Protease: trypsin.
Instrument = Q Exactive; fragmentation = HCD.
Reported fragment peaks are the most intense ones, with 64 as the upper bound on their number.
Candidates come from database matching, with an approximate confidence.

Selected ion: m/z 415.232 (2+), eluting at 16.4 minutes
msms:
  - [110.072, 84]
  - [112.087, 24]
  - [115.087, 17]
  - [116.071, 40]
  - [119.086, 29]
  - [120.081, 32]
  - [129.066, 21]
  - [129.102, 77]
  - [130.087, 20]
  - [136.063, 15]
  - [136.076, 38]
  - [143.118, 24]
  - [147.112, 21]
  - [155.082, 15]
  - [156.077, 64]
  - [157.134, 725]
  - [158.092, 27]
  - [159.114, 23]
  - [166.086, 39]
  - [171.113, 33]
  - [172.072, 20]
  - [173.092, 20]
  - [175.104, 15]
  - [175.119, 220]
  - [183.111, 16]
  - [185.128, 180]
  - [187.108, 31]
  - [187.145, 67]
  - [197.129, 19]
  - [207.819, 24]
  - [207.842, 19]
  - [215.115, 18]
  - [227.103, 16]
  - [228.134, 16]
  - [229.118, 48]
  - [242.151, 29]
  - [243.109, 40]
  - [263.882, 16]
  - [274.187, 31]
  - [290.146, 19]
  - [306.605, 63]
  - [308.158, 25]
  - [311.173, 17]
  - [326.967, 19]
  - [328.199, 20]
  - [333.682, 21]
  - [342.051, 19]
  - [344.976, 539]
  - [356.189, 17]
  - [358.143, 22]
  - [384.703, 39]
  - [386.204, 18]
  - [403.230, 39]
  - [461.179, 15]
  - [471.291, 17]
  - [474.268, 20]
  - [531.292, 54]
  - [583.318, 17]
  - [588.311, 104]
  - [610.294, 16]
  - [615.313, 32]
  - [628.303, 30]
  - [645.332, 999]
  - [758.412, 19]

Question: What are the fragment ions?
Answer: {"175.119": "y1", "290.146": "y2", "403.230": "y3", "474.268": "y4", "531.292": "y5", "588.311": "y6", "645.332": "y7", "758.412": "y8", "185.128": "b2", "242.151": "b3", "356.189": "b5", "158.092": "y1-17", "386.204": "y3-17", "628.303": "y7-17", "157.134": "a2", "328.199": "a5", "129.066": "internal GA", "143.118": "internal LG-28", "171.113": "internal LG", "172.072": "internal GGG", "228.134": "internal LGG", "229.118": "internal LD", "243.109": "internal GGGA", "112.087": "R-17 immonium"}

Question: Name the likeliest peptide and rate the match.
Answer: ALGGGALDR
Estimated confidence: secure
Could also be: none

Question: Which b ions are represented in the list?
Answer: b2, b3 and b5.